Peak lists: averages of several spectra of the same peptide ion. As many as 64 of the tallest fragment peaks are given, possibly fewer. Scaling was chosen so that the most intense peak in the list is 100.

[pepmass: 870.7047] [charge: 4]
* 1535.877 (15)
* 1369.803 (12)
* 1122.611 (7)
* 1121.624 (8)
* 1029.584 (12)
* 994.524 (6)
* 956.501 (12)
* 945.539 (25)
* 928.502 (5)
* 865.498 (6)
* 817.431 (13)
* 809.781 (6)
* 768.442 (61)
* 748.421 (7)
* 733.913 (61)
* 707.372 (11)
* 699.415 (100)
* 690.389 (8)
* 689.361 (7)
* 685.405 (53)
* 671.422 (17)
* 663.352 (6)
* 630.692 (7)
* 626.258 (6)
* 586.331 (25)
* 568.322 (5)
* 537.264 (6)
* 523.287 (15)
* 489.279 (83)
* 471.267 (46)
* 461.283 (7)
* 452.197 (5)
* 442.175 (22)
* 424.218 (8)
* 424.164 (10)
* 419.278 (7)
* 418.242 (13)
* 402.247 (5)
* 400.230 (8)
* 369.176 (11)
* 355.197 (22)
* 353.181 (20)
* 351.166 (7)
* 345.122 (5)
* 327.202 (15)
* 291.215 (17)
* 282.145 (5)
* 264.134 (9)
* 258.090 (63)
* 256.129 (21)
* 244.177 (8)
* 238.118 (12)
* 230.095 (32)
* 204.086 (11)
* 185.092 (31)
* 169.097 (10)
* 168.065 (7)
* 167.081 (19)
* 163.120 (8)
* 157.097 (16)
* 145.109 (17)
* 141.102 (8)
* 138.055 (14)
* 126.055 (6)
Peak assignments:
699.42 → b6
489.28 → b4
258.09 → internal-PC[Carbamidomethyl]
768.44 → y12-H3PO4++
685.41 → y10++
471.27 → b4-H2O
230.10 → internal-PC[Carbamidomethyl]-CO
185.09 → internal-PS
945.54 → y16-H3PO4++
586.33 → b5
355.20 → internal-PSAV
442.18 → internal-PC[Carbamidomethyl]PS
256.13 → internal-SAP
353.18 → internal-PSPA
167.08 → internal-PS-H2O
671.42 → a6
145.11 → tag ion
291.22 → y1
157.10 → internal-PS-CO
1535.88 → y12-H3PO4
523.29 → internal-PAPSAV
418.24 → b3
817.43 → y12++
956.50 → b8
1029.58 → y18-H3PO4++
1369.80 → y10
238.12 → internal-SAP-H2O
369.18 → internal-PSPS
169.10 → internal-AP
264.13 → internal-PSP-H2O
424.22 → internal-PAPSA
690.39 → y5
400.23 → b3-H2O
244.18 → b1
1121.62 → y20-H3PO4++
141.10 → internal-AP-CO
419.28 → y2
461.28 → a4
537.26 → internal-PSPSPA
626.26 → internal-PC[Carbamidomethyl]PSPS
663.35 → y16+++
994.52 → y16++
345.12 → internal-C[Carbamidomethyl]PS
928.50 → a8
402.25 → y2-NH3
282.15 → internal-PSP
568.32 → b5-H2O
Candidates, best first:
* [iTRAQ4plex]-VSSAPIPC[Carbamidomethyl]PSPSPAPSAVPS[Phospho]PPK[iTRAQ4plex]NVAAEQK[iTRAQ4plex] - 0.99
Mods: an iTRAQ 4-plex tag on the N-terminus, carbamidomethylation on C8, phosphorylation on S20, an iTRAQ 4-plex tag on K23 and an iTRAQ 4-plex tag on K30
Molecular formula: C142[13C]9H248N38[15N]3O48PS
Calculated mass: 3478.7897 Da
Explained intensity: 83%
Bonds covered: 12 of 29
Protein's organism: Mus musculus
Stretches of unproven order: P7-C8, P9-A14, P15-V18, P19-S20, P21-V25, A26-E28

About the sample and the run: The origin of the sample is Mus musculus. Fragmentation mode: HCD.